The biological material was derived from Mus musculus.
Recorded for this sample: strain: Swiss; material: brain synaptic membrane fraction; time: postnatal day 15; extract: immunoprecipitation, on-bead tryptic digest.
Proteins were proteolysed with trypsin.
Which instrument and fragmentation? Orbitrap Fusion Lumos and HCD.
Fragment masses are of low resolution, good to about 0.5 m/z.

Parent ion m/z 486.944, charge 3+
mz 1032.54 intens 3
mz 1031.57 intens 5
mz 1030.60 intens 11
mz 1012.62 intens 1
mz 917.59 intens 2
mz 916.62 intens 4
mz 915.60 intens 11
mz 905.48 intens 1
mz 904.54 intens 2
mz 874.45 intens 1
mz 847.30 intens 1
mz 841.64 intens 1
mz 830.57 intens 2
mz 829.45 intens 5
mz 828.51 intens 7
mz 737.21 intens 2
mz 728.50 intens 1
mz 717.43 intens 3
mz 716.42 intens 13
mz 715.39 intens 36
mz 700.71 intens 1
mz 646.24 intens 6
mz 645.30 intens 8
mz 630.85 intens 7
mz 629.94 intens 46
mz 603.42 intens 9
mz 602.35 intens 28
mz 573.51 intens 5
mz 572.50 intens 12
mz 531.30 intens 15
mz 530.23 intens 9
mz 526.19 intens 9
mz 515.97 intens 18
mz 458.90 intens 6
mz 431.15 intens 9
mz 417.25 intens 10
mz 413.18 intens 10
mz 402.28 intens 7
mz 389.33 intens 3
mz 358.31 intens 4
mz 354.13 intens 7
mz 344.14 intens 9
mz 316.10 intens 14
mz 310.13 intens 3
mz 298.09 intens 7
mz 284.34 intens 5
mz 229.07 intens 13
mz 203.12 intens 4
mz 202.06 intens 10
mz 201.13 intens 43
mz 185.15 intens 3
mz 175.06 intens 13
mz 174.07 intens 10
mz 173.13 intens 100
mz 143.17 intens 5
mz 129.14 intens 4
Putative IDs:
1. VSELTGKLDELVR [0.95]
Mods: none
Molecular formula: C63H111N17O22
Explained intensity: 27%
From protein: GRIP and coiled-coil domain-containing protein 2 (Gcc2, Q8CHG3)
Location: 640-652
Species: Mus musculus
Observed mass: 1457.810 Da
Stretches of unproven order: V1-E3, G6-K7, D9-V12
Interpreted peaks: 175.06 is y(1) | 298.09 is b(3)-H2O | 316.10 is b(3) | 344.14 is y(9)^3 | 358.31 is b(7)^2 | 515.97 is y(9)^2 | 530.23 is b(5) | 572.50 is y(10)^2 | 715.39 is b(7) | 716.42 is b(7)+i | 828.51 is b(8) | 1030.60 is y(9) | 1031.57 is y(9)+i